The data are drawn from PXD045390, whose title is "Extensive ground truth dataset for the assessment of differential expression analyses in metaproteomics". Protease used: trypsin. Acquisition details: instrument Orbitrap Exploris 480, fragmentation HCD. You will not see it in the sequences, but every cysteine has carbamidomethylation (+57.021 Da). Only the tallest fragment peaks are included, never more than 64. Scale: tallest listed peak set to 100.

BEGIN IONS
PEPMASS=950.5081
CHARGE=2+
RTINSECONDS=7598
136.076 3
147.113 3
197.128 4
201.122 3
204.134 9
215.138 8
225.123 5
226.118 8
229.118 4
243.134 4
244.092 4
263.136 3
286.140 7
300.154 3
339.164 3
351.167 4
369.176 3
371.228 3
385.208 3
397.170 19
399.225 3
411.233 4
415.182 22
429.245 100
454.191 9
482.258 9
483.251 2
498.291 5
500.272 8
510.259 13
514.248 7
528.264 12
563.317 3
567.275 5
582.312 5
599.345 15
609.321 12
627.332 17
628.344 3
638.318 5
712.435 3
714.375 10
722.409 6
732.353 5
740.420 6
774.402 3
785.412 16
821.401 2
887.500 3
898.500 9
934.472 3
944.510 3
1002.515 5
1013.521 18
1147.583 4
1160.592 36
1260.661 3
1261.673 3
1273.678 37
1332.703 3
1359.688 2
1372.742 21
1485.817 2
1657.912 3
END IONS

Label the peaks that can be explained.
y_1: 147.113
y_2: 204.134
y_4: 429.245
y_6: 599.345
y_7: 714.375
y_8: 785.412
y_9: 898.500
y_10: 1013.521
y_11: 1160.592
y_12: 1273.678
y_13: 1372.742
y_14: 1485.817
b_2: 243.134
b_3: 300.154
b_4: 415.182
b_5: 528.264
b_6: 627.332
b_7: 740.420
b_9: 1002.515
y_4-H2O: 411.233
y_12-H2O^2: 628.344
b_2-H2O: 225.123
b_4-H2O: 397.170
b_5-H2O: 510.259
b_6-H2O: 609.321
b_7-H2O: 722.409
a_2: 215.138
a_5: 500.272
int DI-CO: 201.122
int PQ: 226.118
int DI: 229.118
int ADG: 244.092
int LGD: 286.140
int GDIV: 385.208
int LGDI: 399.225

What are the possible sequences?
ELGDIVLFDIADGIPQGK
Estimated probability: 0.99

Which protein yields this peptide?
Malate dehydrogenase (mdh, O33525, Rhizobium johnstonii), residues 26 to 43 (shared; other genes: 1).